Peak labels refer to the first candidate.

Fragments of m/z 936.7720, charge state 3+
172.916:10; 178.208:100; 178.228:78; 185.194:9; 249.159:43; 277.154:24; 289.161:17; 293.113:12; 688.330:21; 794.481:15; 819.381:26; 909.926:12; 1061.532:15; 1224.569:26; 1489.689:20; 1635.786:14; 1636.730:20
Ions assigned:
- a2, 249.16
- b2, 277.15
- y2, 289.16
- internal YE, 293.11
- y6, 688.33
- y7, 819.38
- y8, 1061.53
- y9, 1224.57
- y12, 1635.79
Putative peptide: YLYEEYLQAFTYYK[+114.0429]MGNLDNR
ID confidence: 0.90
Theoretical neutral mass: 2807.2901 Da
Mass error: +1.4 ppm
Explained intensity: 43%
Backbone bonds with an ion: 7 of 20
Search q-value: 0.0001
Protein match: ATP-binding cassette sub-family D member 3 (ABCD3, P28288)
Species: Homo sapiens
Observed mass: 2807.294 Da

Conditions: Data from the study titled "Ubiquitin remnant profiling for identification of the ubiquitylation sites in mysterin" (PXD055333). Sample source (organism): Homo sapiens. Recorded for this sample: strain: HEK293T; material: cells; genotype: mysterin RING finger and ATPase mutant (H4014N/K2426A/K2775A) overexpression; extract: K-ε-GG ubiquitin remnant peptide enrichment. Enzyme used for proteolysis: trypsin. For these measurements the instrument was Orbitrap Fusion Lumos and fragmentation was done by HCD.